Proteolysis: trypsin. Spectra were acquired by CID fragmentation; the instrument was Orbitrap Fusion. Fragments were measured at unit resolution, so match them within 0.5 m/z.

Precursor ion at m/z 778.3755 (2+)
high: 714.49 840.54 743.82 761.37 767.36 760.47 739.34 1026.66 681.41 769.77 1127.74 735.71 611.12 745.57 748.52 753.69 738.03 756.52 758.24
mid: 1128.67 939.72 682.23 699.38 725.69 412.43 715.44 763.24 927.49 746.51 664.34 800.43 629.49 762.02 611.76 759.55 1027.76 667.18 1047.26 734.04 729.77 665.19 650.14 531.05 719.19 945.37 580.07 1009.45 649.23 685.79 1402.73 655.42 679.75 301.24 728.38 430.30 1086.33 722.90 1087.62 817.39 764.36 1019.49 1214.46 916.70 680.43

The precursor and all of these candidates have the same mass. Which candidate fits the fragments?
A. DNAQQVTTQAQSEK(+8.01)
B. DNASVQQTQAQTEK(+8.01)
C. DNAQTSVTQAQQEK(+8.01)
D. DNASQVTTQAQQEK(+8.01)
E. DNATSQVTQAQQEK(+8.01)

C
Matched fragment ions of the b and y series: 3 for A, 3 for B, 11 for C, 8 for D and 9 for E.

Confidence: 0.99
Annotation: 301.24 b3, 412.43 y3, 699.38 b7-NH3, 739.34 y6, 769.77 precursor-H2O++, 800.43 b8-NH3, 817.39 b8, 840.54 y7, 927.49 b9-H2O, 939.72 y8, 945.37 b9, 1026.66 y9, 1027.76 y9 iso1, 1127.74 y10, 1128.67 y10 iso1